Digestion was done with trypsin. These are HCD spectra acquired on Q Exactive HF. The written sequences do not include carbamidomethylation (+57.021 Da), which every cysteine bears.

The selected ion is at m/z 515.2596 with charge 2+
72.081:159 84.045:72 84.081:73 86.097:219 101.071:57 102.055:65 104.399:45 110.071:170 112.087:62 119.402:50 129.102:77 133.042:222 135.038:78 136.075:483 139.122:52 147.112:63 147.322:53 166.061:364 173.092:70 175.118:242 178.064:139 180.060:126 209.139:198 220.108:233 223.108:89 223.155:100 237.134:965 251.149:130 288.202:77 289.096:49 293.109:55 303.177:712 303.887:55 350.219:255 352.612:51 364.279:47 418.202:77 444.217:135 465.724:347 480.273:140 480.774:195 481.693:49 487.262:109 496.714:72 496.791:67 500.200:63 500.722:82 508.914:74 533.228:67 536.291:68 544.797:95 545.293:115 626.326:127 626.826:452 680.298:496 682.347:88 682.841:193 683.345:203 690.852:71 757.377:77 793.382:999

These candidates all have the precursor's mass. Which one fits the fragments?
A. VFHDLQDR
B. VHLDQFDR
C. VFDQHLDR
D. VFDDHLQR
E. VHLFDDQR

Answer: E
Matched fragment ions of the b and y series: 3 for A, 6 for B, 2 for C, 3 for D and 9 for E.

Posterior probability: 0.99
Assignments:
72.081  immonium V
84.045  immonium Q-NH3
86.097  immonium L/I
101.071  immonium Q
110.071  immonium H
112.087  immonium R-NH3
175.118  y1+
209.139  a2+
223.155  internal HL-CO
237.134  b2+
251.149  internal HL
303.177  y2+
350.219  b3+
418.202  y3+
465.724  y7++
533.228  y4+
680.298  y5+
793.382  y6+